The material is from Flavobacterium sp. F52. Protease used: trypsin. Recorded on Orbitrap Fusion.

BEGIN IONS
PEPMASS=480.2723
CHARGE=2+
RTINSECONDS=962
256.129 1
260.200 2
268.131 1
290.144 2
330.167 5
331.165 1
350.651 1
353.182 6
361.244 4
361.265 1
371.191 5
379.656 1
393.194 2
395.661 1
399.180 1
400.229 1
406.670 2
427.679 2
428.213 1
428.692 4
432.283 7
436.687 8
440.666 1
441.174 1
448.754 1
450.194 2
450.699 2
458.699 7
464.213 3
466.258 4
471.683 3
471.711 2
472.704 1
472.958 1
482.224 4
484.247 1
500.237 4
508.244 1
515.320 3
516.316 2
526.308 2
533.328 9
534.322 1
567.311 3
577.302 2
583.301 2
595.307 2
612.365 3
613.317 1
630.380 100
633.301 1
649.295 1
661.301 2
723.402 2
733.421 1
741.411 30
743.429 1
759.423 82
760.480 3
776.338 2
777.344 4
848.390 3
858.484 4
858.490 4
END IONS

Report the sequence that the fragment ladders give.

Precursor: m/z 480.2723; charge: 2+; neutral mass: 958.530 Da.

The y series is read from the C-terminus and starts from water plus a proton (19.018):
y2 260.200: +241.182 = a mass that would fit K + L/I
y3 361.244: +101.044 = T
y4 432.283: +71.039 = A
y5 533.328: +101.045 = T
y6 630.380: +97.052 = P
y7 759.423: +129.043 = E
y8 858.490: +99.067 = V
From the last y ion to the intact peptide (MH+): 101.05 = T

Together the steps give TVEPTAT<241.182>, with each open stretch written as its mass.

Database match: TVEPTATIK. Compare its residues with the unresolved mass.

Gap 241.182 -> IK (241.179)
Total: 958.534 Da calculated, 958.530 Da from the precursor.

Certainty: confident, 99%
Ions assigned:
| m/z | ion |
|---|---|
| 260.200 | y2 |
| 330.167 | b3 |
| 361.244 | y3 |
| 371.191 | int(PTAT) |
| 432.283 | y4 |
| 515.320 | y5-H2O |
| 533.328 | y5 |
| 612.365 | y6-H2O |
| 630.380 | y6 |
| 741.411 | y7-H2O |
| 759.423 | y7 |
| 858.490 | y8 |